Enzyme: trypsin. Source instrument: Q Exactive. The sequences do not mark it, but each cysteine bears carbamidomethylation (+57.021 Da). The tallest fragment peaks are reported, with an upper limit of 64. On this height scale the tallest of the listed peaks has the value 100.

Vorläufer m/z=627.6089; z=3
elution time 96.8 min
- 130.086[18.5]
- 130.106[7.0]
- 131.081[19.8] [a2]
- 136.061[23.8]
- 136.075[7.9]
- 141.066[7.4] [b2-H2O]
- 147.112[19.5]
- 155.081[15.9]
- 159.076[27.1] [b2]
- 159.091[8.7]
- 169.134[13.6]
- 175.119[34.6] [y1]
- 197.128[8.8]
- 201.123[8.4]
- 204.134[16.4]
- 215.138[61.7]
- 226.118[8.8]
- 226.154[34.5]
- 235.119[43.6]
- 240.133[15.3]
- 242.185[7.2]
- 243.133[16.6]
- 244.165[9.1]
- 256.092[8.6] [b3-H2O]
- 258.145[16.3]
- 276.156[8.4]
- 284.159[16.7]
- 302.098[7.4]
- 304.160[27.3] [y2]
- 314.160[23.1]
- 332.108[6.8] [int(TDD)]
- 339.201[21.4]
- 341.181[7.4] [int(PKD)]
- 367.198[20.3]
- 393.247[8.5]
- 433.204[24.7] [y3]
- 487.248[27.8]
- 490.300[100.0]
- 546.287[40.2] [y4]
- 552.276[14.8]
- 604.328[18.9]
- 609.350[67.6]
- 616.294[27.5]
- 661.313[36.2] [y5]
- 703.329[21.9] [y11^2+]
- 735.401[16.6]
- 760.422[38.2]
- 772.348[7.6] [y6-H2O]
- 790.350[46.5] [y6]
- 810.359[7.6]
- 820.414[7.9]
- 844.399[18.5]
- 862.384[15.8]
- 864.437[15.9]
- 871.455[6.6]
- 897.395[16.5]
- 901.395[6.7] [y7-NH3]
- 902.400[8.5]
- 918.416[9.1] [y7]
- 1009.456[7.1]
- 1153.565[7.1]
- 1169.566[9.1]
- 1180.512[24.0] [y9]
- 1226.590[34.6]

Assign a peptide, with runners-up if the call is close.
GTDDSPKDFQEDLQ(+0.98)ER - confident, 99%

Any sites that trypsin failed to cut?
1; cleavage was missed after K7.